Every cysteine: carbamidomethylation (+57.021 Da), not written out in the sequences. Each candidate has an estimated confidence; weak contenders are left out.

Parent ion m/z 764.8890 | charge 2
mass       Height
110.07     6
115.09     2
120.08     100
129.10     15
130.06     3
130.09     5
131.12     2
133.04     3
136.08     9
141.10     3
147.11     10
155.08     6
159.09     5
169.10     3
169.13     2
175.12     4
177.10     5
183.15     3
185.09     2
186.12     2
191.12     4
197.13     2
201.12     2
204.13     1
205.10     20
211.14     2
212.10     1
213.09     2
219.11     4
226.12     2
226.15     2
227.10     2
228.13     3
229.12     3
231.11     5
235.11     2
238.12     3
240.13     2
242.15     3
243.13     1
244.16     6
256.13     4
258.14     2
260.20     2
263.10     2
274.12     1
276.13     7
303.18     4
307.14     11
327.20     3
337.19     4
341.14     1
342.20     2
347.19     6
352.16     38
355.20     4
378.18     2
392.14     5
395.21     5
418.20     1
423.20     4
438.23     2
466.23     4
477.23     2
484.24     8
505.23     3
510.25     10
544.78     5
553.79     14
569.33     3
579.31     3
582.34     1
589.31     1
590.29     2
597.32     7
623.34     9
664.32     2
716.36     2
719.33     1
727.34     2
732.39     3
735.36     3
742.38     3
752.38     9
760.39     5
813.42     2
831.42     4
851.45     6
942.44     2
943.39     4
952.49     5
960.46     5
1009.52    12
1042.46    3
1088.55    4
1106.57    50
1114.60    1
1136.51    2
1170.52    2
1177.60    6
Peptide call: FGFAPGTVELYAEK
Est. probability: 99%
Elemental formula: C73H105N15O21; Calculated mass: 1527.7609 Da; Precursor error: +1.6 ppm; Share of listed intensity explained: 72%; Bond coverage: 11 of 13; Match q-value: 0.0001; Neutral mass: 1527.763 Da; Order not fixed by the main ion series: F1-G2, A12-E13
Interpreted peaks: 120.08 [F immonium], 1106.57 [y10], 352.16 [b3], 205.10 [b2], 129.10 [y1-H2O], 553.79 [y10++], 1009.52 [y9], 147.11 [y1], 510.25 [y4], 752.38 [y6], 136.08 [Y immonium], 623.34 [y5], 484.24 [int. PGTVE], 597.32 [int. PGTVEL], 276.13 [int. GFA], 851.45 [y7], 155.08 [int. PG], 1177.60 [y11], 347.19 [y3], 544.78 [y10-H2O++], 952.49 [y8], 130.09 [y1-NH3], 395.21 [a4], 177.10 [a2], 191.12 [int. FA-CO], 1088.55 [y10-H2O], 355.20 [int. PGTV], 256.13 [int. PGT], 219.11 [int. FA], 423.20 [b4], 238.12 [int. PGT-H2O], 229.12 [int. VE], 169.10 [int. AP], 141.10 [int. AP-CO], 226.12 [int. APG], 258.14 [y2-H2O], 201.12 [int. TV], 477.23 [int. ELYA], 235.11 [int. YA], 342.20 [int. VEL], 589.31 [y11++], 243.13 [int. EL]

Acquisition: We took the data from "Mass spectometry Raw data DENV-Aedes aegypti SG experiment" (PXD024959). The study's record names Aedes aegypti and Dengue virus. The study looks for Aedes aegypti salivary gland proteins that bind dengue virus particles. Sucrose-purified DENV2 virions were incubated with or without salivary gland extract, re-purified on a sucrose gradient and analysed by LC-MS/MS in three biological replicates. Candidate binders were then tested by RNAi in cells and mosquitoes. DENV2 virions grown in C6/36 cells, sucrose-gradient purified, incubated 1 h at 30 °C with or without salivary gland extract, re-purified, heat inactivated, precipitated, trypsin digested; LC-MS/MS on Orbitrap; Mascot/Scaffold search. enzyme=trypsin.